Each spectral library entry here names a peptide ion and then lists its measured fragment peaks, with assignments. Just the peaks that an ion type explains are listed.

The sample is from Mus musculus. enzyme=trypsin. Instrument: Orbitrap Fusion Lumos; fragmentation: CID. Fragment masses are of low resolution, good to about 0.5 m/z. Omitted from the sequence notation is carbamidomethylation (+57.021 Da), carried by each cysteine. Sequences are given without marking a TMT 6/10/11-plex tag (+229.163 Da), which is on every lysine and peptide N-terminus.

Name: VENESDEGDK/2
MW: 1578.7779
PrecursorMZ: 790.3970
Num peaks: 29
301.3 61 a1
329.3 89 b1
376.3 718 y1
458.3 180 b2
548.4 259 y3
572.4 71 b3
659.5 105 y4-H2O
673.5 66 a4
677.4 622 y4
678.4 42 y4 13C
701.4 261 b4
702.5 45 b4 13C
771.5 45 b5-NH3
781.7 275 p-H2O++
879.5 238 y6
886.5 55 b6-NH3
903.5 708 b6
904.5 117 b6 13C
1008.5 62 y7
1032.6 243 b7
1033.5 48 b7 13C
1089.5 47 b8
1122.6 219 y8
1187.6 42 b9-NH3
1204.6 999 b9
1205.5 192 b9 13C
1233.5 87 y9-H2O
1251.6 232 y9
1252.7 52 y9 13C
Assignment confidence: 0.99

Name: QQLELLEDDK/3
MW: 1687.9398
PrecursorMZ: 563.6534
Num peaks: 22
368.4 103 y4++
376.3 210 y1
421.5 469 b5++
425.0 130 y5++
458.3 49 a2
478.1 999 b6++
481.4 66 y6++
491.3 281 y2
542.6 698 b7++
546.2 190 y7++
588.3 93 y3-H2O
599.5 51 b3
606.4 452 y3
607.3 232 y3 13C
717.4 82 y4-H2O
728.5 191 b4
729.5 109 b4 13C
735.4 345 y4
736.4 130 y4 13C
841.5 320 b5
842.5 215 b5 13C
954.6 63 b6
Assignment confidence: 0.99

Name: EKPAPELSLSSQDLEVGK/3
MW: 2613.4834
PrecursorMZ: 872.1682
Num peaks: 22
376.3 103 y1
433.3 356 y2
532.4 330 y3
555.9 187 b6++
612.4 246 b7++
656.0 262 b8++
661.5 370 y4
662.5 86 y4 13C
712.6 253 b9++
756.1 436 b10++
774.5 288 y5
775.5 131 y5 13C
889.6 240 y6
921.2 990 b13++
963.7 94 b5-H2O
977.8 506 b14++
1042.2 999 b15++
1091.8 628 b16++
1104.8 208 y8
1110.7 130 b6
1191.7 276 y9
1304.7 88 y10
Assignment confidence: 0.99